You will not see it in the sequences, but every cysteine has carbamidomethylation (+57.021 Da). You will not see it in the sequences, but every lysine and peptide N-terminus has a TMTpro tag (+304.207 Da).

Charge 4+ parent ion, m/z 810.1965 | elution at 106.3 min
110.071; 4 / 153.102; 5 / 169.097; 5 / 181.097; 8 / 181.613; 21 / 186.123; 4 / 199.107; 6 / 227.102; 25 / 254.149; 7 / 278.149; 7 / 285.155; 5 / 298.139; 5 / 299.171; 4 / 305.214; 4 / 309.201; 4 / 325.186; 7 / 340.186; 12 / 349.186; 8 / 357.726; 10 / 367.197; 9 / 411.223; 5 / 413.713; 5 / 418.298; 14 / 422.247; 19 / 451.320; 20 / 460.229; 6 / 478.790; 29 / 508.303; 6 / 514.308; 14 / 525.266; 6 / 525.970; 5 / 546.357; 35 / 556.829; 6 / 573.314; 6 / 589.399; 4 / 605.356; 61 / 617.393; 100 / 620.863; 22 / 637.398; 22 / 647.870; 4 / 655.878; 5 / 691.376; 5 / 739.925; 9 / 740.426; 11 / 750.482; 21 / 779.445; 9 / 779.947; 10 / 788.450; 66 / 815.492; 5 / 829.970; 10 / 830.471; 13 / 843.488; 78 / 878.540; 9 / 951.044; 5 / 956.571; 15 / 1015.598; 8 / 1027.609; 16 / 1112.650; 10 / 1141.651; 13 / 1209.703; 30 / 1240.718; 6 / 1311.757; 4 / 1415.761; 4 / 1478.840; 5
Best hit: LQAPELANVAGLT(ph)PPATPPHQLWK
Certainty: 99%
Modified residues: phosphorylation on T13
Molecular formula: C134[13C]14H236N33[15N]4O41P
Calculated mass: 3236.7608 Da
Share of listed intensity explained: 80%
Cleavages seen: 19 of 23
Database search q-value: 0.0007
Taxon: Homo sapiens
Observed mass: 3236.757 Da
Order not fixed by the main ion series: P4-E5, G11-T13, P15-A16
Annotated peaks:
110.071; 4 "Imm-H" / 153.102; 5 "unknown" / 169.097; 5 "AP internal" / 181.097; 8 "TP-H2O internal" / 181.613; 21 "unknown" / 186.123; 4 "unknown" / 199.107; 6 "TP internal" / 227.102; 25 "PE internal" / 254.149; 7 "unknown" / 278.149; 7 "unknown" / 285.155; 5 "ANV internal" / 298.139; 5 "APE internal" / 299.171; 4 "LAN internal" / 305.214; 4 "cleaved tag" / 309.201; 4 "unknown" / 325.186; 7 "unknown" / 340.186; 12 "PEL internal" / 349.186; 8 "unknown" / 357.726; 10 "unknown" / 367.197; 9 "PPAT internal" / 411.223; 5 "APEL internal" / 413.713; 5 "unknown" / 418.298; 14 "b1" / 422.247; 19 "unknown" / 451.320; 20 "y1" / 460.229; 6 "PPHQ internal" / 478.790; 29 "unknown" / 508.303; 6 "y5^2" / 514.308; 14 "unknown" / 525.266; 6 "PELAN internal" / 525.970; 5 "y11^3" / 546.357; 35 "b2" / 556.829; 6 "y6^2" / 573.314; 6 "PPHQL internal" / 589.399; 4 "a3" / 605.356; 61 "y7^2" / 617.393; 100 "b3" / 620.863; 22 "unknown" / 637.398; 22 "y2" / 647.870; 4 "unknown" / 655.878; 5 "y8^2" / 691.376; 5 "unknown" / 739.925; 9 "y10^2" / 740.426; 11 "y10^2 isotope" / 750.482; 21 "y3" / 779.445; 9 "y11-H2O^2" / 779.947; 10 "y11-H2O^2 isotope" / 788.450; 66 "y11^2" / 815.492; 5 "a5" / 829.970; 10 "y12-H3PO4^2" / 830.471; 13 "y12-H3PO4^2 isotope" / 843.488; 78 "b5" / 878.540; 9 "y4" / 951.044; 5 "unknown" / 956.571; 15 "b6" / 1015.598; 8 "y5" / 1027.609; 16 "b7" / 1112.650; 10 "y6" / 1141.651; 13 "b8" / 1209.703; 30 "y7" / 1240.718; 6 "b9" / 1311.757; 4 "b10" / 1415.761; 4 "unknown" / 1478.840; 5 "y10"

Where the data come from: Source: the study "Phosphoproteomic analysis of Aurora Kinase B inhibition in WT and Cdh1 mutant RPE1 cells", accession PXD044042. Taxonomy: Homo sapiens. Recorded for this sample: strain: RPE1; material: cells; tmt mix: wild type and Cdh1 mutant, barasertib and untreated. Proteins were proteolysed with trypsin. Fragmentation: HCD; instrument: Orbitrap Eclipse.